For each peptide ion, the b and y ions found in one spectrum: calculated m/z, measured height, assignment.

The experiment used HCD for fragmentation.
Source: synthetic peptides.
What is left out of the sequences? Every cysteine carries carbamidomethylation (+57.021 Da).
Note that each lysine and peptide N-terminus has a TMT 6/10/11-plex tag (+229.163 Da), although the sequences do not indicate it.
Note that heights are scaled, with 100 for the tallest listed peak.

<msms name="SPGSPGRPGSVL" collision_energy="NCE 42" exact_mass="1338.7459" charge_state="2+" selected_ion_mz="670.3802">
<x>132.102 231.170 317.202 318.202 434.746 435.246 471.276 472.277 511.783 512.283 555.299 558.308 604.833 628.378 685.399 712.383 782.452 869.484 926.505 1023.558</x>
<i>3.0 17.0 100.0 13.0 17.0 8.0 10.0 25.0 1.0 2.0 4.0 40.0 3.0 2.0 2.0 6.0 11.0 3.0 6.0 33.0</i>
<assignment>"y1+" "y2+" "b1+" "y3+" "b7++" "y9++" "b3+" "y5+" "b9++" "y11++" "b10++" "b4+" "b11++" "y6+" "y7+" "b6+" "y8+" "y9+" "y10+" "y11+"</assignment>
</msms>

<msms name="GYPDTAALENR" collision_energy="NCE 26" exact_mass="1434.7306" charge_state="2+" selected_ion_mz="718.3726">
<x>175.119 287.192 289.162 450.255 531.289 662.335 774.410 834.419 905.457 986.490 1018.541 1147.583 1149.553 1261.626</x>
<i>22.0 16.0 63.0 67.0 7.0 100.0 97.0 9.0 23.0 76.0 18.0 74.0 11.0 19.0</i>
<assignment>"y1+" "b1+" "y2+" "b2+" "y4+" "b4+" "y7+" "b6+" "b7+" "y9+" "b8+" "b9+" "y10+" "b10+"</assignment>
</msms>

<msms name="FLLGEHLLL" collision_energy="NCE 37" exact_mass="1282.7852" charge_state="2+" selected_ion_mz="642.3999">
<x>245.186 377.239 463.768 490.323 520.311 576.853 603.407 660.428 789.471 926.530</x>
<i>3.0 5.0 100.0 8.0 9.0 1.0 8.0 10.0 71.0 5.0</i>
<assignment>"y2+" "b1+" "b6++" "b2+" "b7++" "b8++" "b3+" "b4+" "b5+" "b6+"</assignment>
</msms>

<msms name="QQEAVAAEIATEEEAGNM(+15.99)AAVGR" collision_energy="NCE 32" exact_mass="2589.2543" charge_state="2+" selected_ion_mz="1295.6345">
<x>175.119 232.140 331.209 358.229 402.246 486.287 615.330 620.318 686.367 734.361 785.435 791.383 856.473 862.420 927.510 991.463 1056.552 1120.505 1169.636 1240.673 1341.721 1350.595 1421.633 1470.764 1534.717 1599.806 1663.759 1728.849 1734.796 1805.833</x>
<i>9.0 21.0 10.0 47.0 12.0 33.0 59.0 4.0 70.0 3.0 100.0 8.0 62.0 15.0 48.0 10.0 58.0 9.0 31.0 24.0 6.0 6.0 11.0 16.0 8.0 14.0 6.0 5.0 5.0 6.0</i>
<assignment>"y1+" "y2+" "y3+" "b1+" "y4+" "b2+" "b3+" "y6+" "b4+" "y7+" "b5+" "y8+" "b6+" "y9+" "b7+" "y10+" "b8+" "y11+" "b9+" "b10+" "b11+" "y13+" "y14+" "b12+" "y15+" "b13+" "y16+" "b14+" "y17+" "y18+"</assignment>
</msms>

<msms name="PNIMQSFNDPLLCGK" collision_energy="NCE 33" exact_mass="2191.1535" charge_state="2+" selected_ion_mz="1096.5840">
<x>376.276 433.297 441.266 554.350 593.328 685.390 706.412 813.449 819.496 900.481 916.549 1031.576 1047.549 1145.619 1161.592 1276.619 1292.687 1379.719 1486.756 1507.778 1599.840 1638.818</x>
<i>12.0 27.0 20.0 28.0 36.0 25.0 17.0 20.0 2.0 10.0 100.0 6.0 5.0 6.0 5.0 42.0 2.0 5.0 2.0 2.0 2.0 3.0</i>
<assignment>"y1+" "y2+" "b2+" "b3+" "y3+" "b4+" "y4+" "b5+" "y5+" "b6+" "y6+" "y7+" "b7+" "y8+" "b8+" "b9+" "y9+" "y10+" "b11+" "y11+" "b12+" "y12+"</assignment>
</msms>